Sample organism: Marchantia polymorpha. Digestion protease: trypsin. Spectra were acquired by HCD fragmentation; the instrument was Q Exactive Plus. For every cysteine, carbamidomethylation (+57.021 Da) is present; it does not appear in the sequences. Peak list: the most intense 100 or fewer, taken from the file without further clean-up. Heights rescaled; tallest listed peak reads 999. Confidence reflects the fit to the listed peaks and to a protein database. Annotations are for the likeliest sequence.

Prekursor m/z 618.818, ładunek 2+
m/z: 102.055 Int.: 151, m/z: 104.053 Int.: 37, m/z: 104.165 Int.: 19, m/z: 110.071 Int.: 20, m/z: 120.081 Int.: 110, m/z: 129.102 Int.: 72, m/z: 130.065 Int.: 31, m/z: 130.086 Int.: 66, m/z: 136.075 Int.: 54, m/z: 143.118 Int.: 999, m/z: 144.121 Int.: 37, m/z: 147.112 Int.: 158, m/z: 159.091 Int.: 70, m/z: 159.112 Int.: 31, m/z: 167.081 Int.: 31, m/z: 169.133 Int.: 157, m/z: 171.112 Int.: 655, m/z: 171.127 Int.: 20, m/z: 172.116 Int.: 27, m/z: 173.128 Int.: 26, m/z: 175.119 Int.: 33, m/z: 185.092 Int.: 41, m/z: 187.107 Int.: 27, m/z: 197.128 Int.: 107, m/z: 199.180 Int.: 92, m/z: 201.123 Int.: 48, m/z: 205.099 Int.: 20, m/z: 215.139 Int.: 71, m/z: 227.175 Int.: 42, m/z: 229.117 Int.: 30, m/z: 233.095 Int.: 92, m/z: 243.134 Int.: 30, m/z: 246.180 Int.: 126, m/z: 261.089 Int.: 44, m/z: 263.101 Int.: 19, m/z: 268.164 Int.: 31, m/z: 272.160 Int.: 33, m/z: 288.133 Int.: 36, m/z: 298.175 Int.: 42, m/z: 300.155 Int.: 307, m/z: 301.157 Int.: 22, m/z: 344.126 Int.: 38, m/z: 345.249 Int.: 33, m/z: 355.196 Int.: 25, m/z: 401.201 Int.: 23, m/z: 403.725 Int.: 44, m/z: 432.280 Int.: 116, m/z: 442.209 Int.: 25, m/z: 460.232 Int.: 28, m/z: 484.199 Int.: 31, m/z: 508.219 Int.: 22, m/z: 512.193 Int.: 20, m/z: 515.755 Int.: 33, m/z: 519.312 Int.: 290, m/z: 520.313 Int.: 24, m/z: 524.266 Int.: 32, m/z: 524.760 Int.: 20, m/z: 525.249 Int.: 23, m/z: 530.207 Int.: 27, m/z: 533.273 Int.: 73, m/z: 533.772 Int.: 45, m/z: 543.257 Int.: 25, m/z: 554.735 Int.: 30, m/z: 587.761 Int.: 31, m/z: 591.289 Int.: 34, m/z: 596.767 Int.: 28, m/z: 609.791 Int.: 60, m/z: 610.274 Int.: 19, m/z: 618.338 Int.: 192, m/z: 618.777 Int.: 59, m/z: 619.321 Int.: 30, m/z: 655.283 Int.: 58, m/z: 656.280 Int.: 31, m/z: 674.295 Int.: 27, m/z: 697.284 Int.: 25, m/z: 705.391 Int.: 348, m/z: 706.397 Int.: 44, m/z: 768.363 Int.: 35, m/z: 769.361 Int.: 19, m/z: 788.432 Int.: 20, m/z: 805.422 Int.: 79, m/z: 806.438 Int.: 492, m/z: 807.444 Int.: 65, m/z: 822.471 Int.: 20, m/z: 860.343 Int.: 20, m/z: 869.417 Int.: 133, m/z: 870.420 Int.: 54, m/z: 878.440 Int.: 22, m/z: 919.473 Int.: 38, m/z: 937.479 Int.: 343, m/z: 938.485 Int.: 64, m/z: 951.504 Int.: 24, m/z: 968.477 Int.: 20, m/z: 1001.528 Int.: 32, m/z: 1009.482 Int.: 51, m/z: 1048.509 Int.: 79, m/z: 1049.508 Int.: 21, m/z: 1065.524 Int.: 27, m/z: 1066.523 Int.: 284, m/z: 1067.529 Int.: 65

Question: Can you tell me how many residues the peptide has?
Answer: A total of 11 residues.

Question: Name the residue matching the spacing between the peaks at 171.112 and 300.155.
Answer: The residue mass of glutamate (E) is 129.043, which matches the gap of 129.043.

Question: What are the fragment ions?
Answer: [(147.112, "y1"), (246.180, "y2"), (345.249, "y3"), (432.280, "y4"), (519.312, "y5"), (705.391, "y6"), (806.438, "y7"), (403.725, "y7^2"), (937.479, "y8"), (1066.523, "y9"), (171.112, "b2"), (300.155, "b3"), (129.102, "y1-H2O"), (130.086, "y1-NH3"), (788.432, "y7-H2O"), (919.473, "y8-H2O"), (1048.509, "y9-H2O"), (524.760, "y9-H2O^2"), (525.249, "y9-NH3^2"), (143.118, "a2"), (272.160, "a3"), (159.112, "internal SV-CO"), (187.107, "internal SV"), (205.099, "internal MT-CO"), (215.139, "internal LE-CO"), (233.095, "internal MT"), (243.134, "internal LE"), (261.089, "internal EM"), (288.133, "internal TW"), (102.055, "immonium E"), (104.053, "immonium M"), (159.091, "immonium W"), (144.121, "a2 isotope"), (172.116, "b2 isotope"), (301.157, "b3 isotope"), (520.313, "y5 isotope"), (706.397, "y6 isotope"), (807.444, "y7 isotope"), (938.485, "y8 isotope"), (1049.508, "y9-H2O isotope"), (1067.529, "y9 isotope")]

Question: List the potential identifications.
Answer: GLEMTWSSVVK
Confidence in the match: 99%
Other candidates: none